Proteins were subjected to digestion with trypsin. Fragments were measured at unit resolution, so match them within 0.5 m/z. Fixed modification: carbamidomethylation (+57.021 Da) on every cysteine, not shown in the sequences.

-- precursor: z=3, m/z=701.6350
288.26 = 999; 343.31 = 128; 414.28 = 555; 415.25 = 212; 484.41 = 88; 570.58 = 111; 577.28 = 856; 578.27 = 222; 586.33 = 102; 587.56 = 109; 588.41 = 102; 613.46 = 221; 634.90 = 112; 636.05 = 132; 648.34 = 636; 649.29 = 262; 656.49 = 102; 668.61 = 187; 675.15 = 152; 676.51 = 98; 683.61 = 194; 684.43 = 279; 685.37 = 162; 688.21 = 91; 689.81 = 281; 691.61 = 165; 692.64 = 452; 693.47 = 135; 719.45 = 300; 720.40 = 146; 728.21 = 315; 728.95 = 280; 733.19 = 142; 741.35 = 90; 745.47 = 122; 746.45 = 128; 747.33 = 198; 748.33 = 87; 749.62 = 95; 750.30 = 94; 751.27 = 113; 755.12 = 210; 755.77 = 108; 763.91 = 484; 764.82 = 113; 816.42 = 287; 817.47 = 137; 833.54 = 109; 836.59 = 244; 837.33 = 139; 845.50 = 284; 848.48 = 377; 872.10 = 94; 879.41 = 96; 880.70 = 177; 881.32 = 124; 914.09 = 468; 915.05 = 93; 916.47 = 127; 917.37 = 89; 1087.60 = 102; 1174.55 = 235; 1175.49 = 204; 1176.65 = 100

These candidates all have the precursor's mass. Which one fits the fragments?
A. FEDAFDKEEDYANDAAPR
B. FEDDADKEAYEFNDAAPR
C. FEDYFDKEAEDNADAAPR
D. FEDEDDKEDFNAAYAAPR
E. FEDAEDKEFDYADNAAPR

Selected: D, FEDEDDKEDFNAAYAAPR. The matched b and y ions number 9 for A, 9 for B, 8 for C, 17 for D and 9 for E.

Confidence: 99%
Matched peaks:
ion	m/z
y3	343.31
y4	414.28
y4 iso1	415.25
y5	577.28
y5 iso1	578.27
b10++ or b5	636.05
y6	648.34
y6 iso1	649.29
b11++	692.64
y7	719.45
y7 iso1	720.40
b12++	728.21
b6-H2O	733.19
b6	751.27
b13++	763.91
y8-NH3	816.42
y8-NH3 iso1	817.47
y8	833.54
b14++	845.50
b7	879.41
y16++	914.09
b16++	916.47